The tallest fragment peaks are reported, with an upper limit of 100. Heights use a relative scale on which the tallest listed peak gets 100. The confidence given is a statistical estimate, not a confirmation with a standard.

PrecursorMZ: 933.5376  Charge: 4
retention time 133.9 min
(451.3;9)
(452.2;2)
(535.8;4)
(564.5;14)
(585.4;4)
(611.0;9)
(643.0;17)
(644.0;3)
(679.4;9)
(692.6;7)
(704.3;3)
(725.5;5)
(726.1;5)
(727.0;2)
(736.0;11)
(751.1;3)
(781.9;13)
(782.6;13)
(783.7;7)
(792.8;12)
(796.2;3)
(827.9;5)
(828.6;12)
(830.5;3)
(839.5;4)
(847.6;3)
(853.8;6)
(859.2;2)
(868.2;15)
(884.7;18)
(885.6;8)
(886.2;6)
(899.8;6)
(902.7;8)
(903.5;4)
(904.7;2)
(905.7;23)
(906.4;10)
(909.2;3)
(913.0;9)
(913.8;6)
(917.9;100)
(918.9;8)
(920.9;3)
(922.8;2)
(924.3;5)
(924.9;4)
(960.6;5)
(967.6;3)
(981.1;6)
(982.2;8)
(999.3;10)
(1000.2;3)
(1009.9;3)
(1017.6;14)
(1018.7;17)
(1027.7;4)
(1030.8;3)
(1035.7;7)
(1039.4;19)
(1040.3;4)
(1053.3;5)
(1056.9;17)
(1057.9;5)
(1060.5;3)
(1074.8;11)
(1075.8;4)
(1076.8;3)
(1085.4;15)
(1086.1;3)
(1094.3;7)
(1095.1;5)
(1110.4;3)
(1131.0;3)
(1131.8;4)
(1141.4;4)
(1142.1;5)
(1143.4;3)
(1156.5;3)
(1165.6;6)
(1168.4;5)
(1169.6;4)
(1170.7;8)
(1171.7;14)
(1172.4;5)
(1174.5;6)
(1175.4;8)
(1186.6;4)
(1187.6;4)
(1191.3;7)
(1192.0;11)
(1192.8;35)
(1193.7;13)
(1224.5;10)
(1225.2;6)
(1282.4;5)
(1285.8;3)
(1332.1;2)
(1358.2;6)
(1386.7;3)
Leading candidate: [TMTpro]-M[Oxidation]K[TMTpro]GEVDVSLANVEGDLK[TMTpro]GPALDIK[TMTpro] (confidence 0.99)
Modified residues: a TMTpro tag on the N-terminus, oxidation on M1, a TMTpro tag on K2, a TMTpro tag on K17 and a TMTpro tag on K24
Molecular formula: C140[13C]28H284N32[15N]8O50S
Theoretical neutral mass: 3730.1333 Da
Explained intensity: 33%
Bond coverage: 14 of 23
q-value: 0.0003
Species: Homo sapiens
Precursor neutral mass: 3730.121 Da
Residues the ladder does not order: M1-K2, G3-V5, V7-S8, V12-E13, G14-D15, L16-K17, P19-L21
Annotation: 451.3 is y1, 564.5 is y2, 679.4 is y3, 960.6 is y6, 1017.6 is y7, 868.2 is y11²⁺, 982.2 is y13²⁺, 1039.4 is y14²⁺, 1074.8 is y15²⁺, 1224.5 is y18²⁺, 884.7 is b2, 1169.6 is b5, 643.0 is b6²⁺, 736.0 is b8²⁺, 999.3 is b13²⁺, 1085.4 is b15²⁺, 905.7 is b17³⁺, 1056.9 is b22³⁺, 792.8 is y4 or b9²⁺, 1018.7 is b14-H2O²⁺ or b21³⁺, 885.6 is b2 13C

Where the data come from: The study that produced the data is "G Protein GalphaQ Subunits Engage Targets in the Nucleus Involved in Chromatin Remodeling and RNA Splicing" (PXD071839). Origin (species): Homo sapiens. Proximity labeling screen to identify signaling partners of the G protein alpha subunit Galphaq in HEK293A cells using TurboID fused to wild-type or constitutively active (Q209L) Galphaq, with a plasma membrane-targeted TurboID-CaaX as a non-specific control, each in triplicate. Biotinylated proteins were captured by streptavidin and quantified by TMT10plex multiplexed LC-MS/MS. Experimental condition: strain: HEK293A; material: cells; extract: streptavidin pulldown of biotinylated proteins; multiplexed conditions: Galphaq(Q209L)-TurboID, Galphaq(wild type)-TurboID, TurboID-CaaX control. The protein sample was treated with trypsin for digestion. Acquisition: CID on Orbitrap Fusion. Fragment tolerance: 0.5 m/z.